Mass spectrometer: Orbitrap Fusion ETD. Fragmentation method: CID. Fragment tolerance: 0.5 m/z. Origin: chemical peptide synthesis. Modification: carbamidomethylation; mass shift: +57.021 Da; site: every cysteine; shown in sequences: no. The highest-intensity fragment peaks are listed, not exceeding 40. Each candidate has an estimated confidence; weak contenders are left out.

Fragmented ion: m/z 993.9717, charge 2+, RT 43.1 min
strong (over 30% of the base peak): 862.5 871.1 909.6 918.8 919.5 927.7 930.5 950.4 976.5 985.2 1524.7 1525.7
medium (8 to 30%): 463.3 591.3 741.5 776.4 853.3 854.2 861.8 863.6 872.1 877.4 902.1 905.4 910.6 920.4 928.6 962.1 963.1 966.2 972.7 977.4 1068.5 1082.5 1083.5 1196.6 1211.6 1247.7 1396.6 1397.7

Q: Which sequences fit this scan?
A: {"NFDTGLQEYKSLQSELD": "firm"}

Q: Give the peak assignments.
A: 463.3: y(4), 591.3: y(5), 776.4: b(7), 871.1: b(15)^2+, 877.4: a(8), 905.4: b(8), 919.5: y(8), 920.4: y(8) isotope, 927.7: b(16)^2+, 985.2: prec-H2O^2+, 1068.5: b(9), 1082.5: y(9), 1083.5: y(9) isotope, 1196.6: b(10), 1211.6: y(10), 1396.6: b(12), 1397.7: b(12) isotope, 1524.7: b(13), 1525.7: b(13) isotope

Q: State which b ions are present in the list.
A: b7, b8, b9, b10, b12, b13, b15 and b16.

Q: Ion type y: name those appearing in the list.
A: y4, y5, y8, y9 and y10.